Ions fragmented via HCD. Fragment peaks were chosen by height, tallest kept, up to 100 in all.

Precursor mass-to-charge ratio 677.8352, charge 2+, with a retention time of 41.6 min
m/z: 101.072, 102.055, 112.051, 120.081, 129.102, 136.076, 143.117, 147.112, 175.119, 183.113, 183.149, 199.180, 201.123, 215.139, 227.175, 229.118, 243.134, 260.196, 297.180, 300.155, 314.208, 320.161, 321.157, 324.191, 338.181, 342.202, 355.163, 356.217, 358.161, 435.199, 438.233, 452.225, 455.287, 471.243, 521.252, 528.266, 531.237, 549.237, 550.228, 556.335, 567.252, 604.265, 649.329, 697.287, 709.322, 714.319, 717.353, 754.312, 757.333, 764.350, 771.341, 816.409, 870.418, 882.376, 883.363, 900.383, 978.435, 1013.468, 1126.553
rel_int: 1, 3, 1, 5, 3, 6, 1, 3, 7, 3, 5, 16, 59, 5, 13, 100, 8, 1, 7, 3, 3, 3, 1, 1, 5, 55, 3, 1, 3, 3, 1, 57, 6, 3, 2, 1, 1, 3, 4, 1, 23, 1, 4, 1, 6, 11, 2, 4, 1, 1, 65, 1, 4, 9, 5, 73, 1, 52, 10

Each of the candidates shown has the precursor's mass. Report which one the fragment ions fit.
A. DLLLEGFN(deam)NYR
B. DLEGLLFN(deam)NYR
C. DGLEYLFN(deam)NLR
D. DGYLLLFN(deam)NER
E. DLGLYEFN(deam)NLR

Pick A, DLLLEGFN(deam)NYR.

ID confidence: 98%
Annotation: 229.118 (b(2)) | 900.383 (y(7)) | 771.341 (y(6)) | 201.123 (a(2)) | 452.225 (y(3)) | 342.202 (b(3)) | 1013.468 (y(8)) | 567.252 (y(4)) | 199.180 (internal LL-CO) | 227.175 (internal LL) | 714.319 (y(5)) | 1126.553 (y(9)) | 882.376 (y(7)-H2O) | 243.134 (internal LE) | 175.119 (y(1)) | 455.287 (b(4)) | 136.076 (imm(Y)) | 120.081 (imm(F)) | 215.139 (internal LE-CO) | 338.181 (y(2)) | 883.363 (y(7)-NH3) | 550.228 (y(4)-NH3) | 754.312 (y(6)-NH3) | 300.155 (internal LEG) | 549.237 (y(4)-H2O) | 102.055 (imm(E)) | 314.208 (a(3)) | 435.199 (y(3)-NH3) | 321.157 (y(2)-NH3) | 356.217 (internal LLE) | 324.191 (b(3)-H2O) | 697.287 (y(5)-NH3)